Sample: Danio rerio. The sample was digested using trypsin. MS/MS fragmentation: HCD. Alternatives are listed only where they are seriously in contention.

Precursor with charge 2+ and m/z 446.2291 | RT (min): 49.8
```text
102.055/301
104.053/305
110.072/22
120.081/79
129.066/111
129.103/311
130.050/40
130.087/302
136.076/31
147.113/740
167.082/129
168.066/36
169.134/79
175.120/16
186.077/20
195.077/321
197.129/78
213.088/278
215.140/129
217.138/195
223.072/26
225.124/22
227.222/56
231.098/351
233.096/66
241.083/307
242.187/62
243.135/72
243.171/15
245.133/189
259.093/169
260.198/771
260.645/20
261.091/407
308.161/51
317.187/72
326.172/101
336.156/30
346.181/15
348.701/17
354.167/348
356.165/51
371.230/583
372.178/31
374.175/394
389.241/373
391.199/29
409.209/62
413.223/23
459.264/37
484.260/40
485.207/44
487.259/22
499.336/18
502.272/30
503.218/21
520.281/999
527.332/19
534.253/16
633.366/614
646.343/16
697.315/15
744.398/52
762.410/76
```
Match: EELMEIK
Assignment confidence: 99%
Modifications: none
Chemical formula: C38H66N8O14S
Theoretical neutral mass: 890.4419 Da
Precursor mass error: +1.9 ppm
Matched intensity: 82%
Taxon: Danio rerio
Order taken from the database: none
Identified fragments: a1 (102.055), imm M (104.053), y1-18 (129.103), y1-17 (130.087), y1 (147.113), internal-EL-28 (215.140), internal-LM-28 (217.138), internal-EL-18 (225.124), a2 (231.098), internal-ME-28 (233.096), b2-18 (241.083), y2-18 (242.187), internal-EL (243.135), y2-17 (243.171), internal-LM (245.133), b2 (259.093), y2 (260.198), y4^2+ (260.645), internal-ME (261.091), y5^2+ (317.187), b3-18 (354.167), internal-ELM-18 (356.165), y3-18 (371.230), b3 (372.178), internal-ELM (374.175), y3 (389.241), b4-18 (485.207), internal-LMEI (487.259), y4-18 (502.272), b4 (503.218), y4 (520.281), y5 (633.366), y6-18 (744.398), y6 (762.410)